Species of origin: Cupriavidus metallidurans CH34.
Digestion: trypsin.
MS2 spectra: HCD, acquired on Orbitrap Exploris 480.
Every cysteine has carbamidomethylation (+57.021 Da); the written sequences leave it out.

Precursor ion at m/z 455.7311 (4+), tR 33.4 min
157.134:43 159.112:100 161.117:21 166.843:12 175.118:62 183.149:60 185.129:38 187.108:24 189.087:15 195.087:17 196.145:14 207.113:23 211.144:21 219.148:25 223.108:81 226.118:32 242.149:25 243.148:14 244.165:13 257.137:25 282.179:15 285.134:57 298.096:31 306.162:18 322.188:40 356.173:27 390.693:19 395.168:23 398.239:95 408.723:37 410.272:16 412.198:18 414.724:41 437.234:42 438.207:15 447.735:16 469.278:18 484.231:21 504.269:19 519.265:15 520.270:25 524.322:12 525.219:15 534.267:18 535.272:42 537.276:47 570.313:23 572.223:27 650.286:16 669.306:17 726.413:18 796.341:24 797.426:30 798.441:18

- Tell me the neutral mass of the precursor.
  1818.895 Da, the result of (m/z minus 1.00728) times 4.

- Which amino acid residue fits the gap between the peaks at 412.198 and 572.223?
  The interval measures 160.025 and matches cysteine (C) with carbamidomethylation, residue mass 160.031.

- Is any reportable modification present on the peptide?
  Nope.

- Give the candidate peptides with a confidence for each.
  HFAQANKPIAAVCHGAQ
Reliability: 99%

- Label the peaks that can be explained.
  - a2, 257.137
- b2, 285.134
- b3, 356.173
- b7-NH3++, 390.693
- y4-NH3, 395.168
- y4, 412.198
- b8++, 447.735
- b4, 484.231
- b9++, 504.269
- y5, 572.223
- b6, 669.306
- y8-NH3, 796.341